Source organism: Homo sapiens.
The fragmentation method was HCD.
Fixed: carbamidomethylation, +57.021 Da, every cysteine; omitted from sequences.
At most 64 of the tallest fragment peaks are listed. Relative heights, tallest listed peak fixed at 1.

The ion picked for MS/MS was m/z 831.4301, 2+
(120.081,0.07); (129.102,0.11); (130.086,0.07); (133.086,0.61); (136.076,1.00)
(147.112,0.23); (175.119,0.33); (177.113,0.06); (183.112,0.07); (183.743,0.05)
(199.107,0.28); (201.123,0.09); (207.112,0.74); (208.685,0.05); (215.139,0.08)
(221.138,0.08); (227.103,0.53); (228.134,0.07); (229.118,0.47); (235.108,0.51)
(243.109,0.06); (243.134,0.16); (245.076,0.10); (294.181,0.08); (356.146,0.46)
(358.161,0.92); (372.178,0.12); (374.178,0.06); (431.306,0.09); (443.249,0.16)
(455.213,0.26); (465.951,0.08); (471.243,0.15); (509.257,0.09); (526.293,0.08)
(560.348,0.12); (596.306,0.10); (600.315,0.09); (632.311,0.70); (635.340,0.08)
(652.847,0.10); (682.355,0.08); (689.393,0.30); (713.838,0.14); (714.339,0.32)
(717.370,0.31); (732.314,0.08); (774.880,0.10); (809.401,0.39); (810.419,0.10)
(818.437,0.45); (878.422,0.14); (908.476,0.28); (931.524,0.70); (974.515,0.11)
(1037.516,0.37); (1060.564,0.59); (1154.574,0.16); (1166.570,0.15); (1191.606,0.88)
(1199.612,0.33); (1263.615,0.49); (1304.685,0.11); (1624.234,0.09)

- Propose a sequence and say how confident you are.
  LDEIMEIEEEKKR 90%

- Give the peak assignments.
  [(175.12, "y1+"), (431.31, "y3+"), (560.35, "y4+"), (689.39, "y5+"), (818.44, "y6+"), (931.52, "y7+"), (1060.56, "y8+"), (1191.61, "y9+"), (596.31, "y9++"), (1304.69, "y10+"), (652.85, "y10++"), (717.37, "y11++"), (774.88, "y12++"), (229.12, "b2+"), (358.16, "b3+"), (471.24, "b4+"), (201.12, "a2+"), (443.25, "a4+"), (372.18, "int EIE")]

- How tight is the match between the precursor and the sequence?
  By calculation the m/z is 831.4244, which means an error of +6.9 ppm.

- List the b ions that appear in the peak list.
  b2, b3 and b4.